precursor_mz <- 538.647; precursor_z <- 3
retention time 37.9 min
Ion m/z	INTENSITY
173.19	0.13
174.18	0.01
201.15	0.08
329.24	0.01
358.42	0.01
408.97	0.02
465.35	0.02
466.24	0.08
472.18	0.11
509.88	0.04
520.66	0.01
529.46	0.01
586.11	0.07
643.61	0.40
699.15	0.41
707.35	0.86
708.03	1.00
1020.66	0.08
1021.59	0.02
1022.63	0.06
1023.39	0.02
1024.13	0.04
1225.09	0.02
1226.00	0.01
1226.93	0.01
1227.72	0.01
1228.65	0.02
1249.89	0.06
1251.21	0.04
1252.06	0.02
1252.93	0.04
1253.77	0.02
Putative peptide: SLQDLQLTNNK[+6.0201]ISK[+6.0201]
Assignment confidence: firm
Elemental formula: C56[13C]12H120N20O24
Protein's organism: Mus musculus
Precursor neutral mass: 1612.919 Da
Marked peaks: 173.19 (a2), 201.15 (b2), 329.24 (b3), 466.24 (y12-H2O³⁺), 472.18 (y12³⁺), 509.88 (y13³⁺), 586.11 (y10²⁺), 643.61 (y11²⁺), 707.35 (y12²⁺)

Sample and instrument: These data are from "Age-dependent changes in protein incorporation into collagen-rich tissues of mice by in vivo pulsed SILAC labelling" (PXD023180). Material from Mus musculus was analysed. Digestion enzyme: trypsin. The peptide ions were fragmented by CID. The fragment scans are low resolution (about ±0.5 m/z).